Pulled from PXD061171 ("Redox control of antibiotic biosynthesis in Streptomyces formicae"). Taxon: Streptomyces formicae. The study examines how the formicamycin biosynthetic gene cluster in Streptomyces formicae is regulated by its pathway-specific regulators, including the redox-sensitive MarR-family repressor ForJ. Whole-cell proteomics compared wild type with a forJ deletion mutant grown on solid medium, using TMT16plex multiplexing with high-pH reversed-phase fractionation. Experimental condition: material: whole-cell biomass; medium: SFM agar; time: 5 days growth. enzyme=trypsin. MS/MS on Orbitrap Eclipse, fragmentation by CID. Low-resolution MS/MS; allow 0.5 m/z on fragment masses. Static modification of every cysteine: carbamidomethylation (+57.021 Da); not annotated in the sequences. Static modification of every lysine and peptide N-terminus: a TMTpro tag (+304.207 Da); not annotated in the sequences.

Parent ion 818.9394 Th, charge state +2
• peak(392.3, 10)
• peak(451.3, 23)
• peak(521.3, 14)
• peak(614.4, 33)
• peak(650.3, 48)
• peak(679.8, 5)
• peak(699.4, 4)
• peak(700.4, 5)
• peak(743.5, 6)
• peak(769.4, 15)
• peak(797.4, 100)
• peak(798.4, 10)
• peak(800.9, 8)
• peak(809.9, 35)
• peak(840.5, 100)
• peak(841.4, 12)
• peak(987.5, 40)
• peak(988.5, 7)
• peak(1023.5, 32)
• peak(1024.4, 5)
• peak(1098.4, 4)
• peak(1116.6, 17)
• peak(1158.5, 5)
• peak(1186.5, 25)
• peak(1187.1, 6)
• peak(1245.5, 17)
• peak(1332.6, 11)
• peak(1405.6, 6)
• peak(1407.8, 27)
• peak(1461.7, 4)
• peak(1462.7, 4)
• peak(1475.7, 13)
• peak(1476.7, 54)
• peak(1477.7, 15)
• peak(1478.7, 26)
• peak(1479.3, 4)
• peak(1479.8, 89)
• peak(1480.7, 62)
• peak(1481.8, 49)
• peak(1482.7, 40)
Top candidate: SEEFPEYK
Confidence: 0.99
PTMs: only the fixed ones | Molecular formula: C63[13C]14H115N11[15N]4O23 | Explained intensity: 56% | Backbone bonds with an ion: 7 of 7 | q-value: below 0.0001 | From protein: DNA polymerase I (polA, A0A291Q672) | Protein positions: 88-95 | Measured neutral mass: 1635.864 Da | Order not fixed by the main ion series: none
Peak annotations:
392.3 b1
451.3 y1
521.3 b2
614.4 y2
650.3 b3
743.5 y3
769.4 a4
797.4 b4
798.4 b4+i
809.9 precursor-H2O(2+)
840.5 y4
841.4 y4+i
987.5 y5
988.5 y5+i
1023.5 b6
1024.4 b6+i
1116.6 y6
1158.5 a7
1186.5 b7
1245.5 y7